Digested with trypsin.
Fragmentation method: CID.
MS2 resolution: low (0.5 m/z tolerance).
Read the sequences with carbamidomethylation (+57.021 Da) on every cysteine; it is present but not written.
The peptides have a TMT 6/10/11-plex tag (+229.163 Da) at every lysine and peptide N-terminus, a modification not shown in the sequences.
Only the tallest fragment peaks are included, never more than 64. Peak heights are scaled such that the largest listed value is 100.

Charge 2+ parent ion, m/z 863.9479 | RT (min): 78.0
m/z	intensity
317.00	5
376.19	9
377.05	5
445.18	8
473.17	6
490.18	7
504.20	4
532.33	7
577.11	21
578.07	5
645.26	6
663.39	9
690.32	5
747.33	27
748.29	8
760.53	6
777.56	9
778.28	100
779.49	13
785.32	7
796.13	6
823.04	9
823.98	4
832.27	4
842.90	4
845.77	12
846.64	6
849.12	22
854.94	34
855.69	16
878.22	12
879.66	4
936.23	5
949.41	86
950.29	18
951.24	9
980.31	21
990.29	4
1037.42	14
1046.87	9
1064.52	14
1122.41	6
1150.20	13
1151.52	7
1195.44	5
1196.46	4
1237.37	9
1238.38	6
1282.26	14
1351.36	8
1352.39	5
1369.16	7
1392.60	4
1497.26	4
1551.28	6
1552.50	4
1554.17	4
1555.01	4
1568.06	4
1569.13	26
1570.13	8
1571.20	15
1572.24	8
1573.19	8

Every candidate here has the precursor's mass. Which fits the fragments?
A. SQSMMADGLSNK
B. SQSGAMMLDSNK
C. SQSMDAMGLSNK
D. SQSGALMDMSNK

Answer: C
Matched b and y ions per candidate: 17 for A, 12 for B, 21 for C and 12 for D.

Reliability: 0.99
Fragment assignments: b1+ (317.00), y1+ (376.19), b2+ (445.18), y2-NH3+ (473.17), y2+ (490.18), a3+ (504.20), b3+ (532.33), y3+ (577.11), y3+ 13C (578.07), b4-H2O+ (645.26), b4+ (663.39), y4+ (690.32), y5+ (747.33), y5+ 13C (748.29), b5+ (778.28), b6-NH3+ (832.27), b6+ (849.12), precursor-H2O++ (854.94), y6+ (878.22), y7+ (949.41), y7+ 13C (950.29), b7+ (980.31), b8+ (1037.42), y8+ (1064.52), a9+ (1122.41), b9+ (1150.20), y9+ (1195.44), y9+ 13C (1196.46), b10+ (1237.37), b10+ 13C (1238.38), y10+ (1282.26), b11+ (1351.36), b11+ 13C (1352.39), y11-H2O+ (1392.60)